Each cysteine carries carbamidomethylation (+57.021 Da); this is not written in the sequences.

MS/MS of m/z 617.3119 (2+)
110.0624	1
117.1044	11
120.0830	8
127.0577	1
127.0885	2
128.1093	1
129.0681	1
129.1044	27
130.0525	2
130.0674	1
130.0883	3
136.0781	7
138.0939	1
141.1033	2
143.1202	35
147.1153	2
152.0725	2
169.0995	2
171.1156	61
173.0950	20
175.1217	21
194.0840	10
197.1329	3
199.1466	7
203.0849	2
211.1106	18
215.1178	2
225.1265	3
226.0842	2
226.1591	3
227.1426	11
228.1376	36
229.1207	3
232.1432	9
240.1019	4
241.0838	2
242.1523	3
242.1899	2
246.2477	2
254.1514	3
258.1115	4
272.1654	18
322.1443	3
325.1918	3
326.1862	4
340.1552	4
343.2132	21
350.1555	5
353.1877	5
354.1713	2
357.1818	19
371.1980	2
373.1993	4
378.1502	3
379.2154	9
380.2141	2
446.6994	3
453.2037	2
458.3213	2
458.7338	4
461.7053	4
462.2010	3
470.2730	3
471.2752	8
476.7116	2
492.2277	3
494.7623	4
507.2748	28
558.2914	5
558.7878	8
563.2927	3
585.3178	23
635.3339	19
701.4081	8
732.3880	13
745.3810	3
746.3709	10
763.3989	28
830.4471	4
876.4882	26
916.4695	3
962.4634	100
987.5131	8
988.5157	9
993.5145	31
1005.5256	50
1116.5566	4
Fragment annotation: 175.1217 y1 +R, 232.1432 y2 +G, 379.2154 y3 +F, 507.2748 y5 +GA, 635.3339 y6 +Q, 763.3989 y7 +Q, 876.4882 y8 +L, 1005.5256 y9 +E, 228.1376 b2 +VQ, 357.1818 b3 +E, 470.2730 b4 +L, 215.1178 y2-NH3, 746.3709 y7-NH3, 987.5131 y9-H2O, 1116.5566 y10-NH3, 558.2914 y10-H2O²⁺, 558.7878 y10-NH3²⁺, 211.1106 b2-NH3, 340.1552 b3-NH3, 353.1877 int. QEL-H2O, 371.1980 int. QEL, 120.0830 imm(F), 988.5157 y9-H2O+i
Peptide call: VQELQQGAFGR selected as M+1 (90%)
Modified residues: none | Calculated mass: 1231.6309 Da | Protein's organism: Homo sapiens | Precursor neutral mass: 1232.609 Da (M+1 peak) | Order taken from the database: V1-Q2, G7-A8

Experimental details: Sampled organism(s): Homo sapiens. For digestion, trypsin was used. Precursor fragmentation: HCD.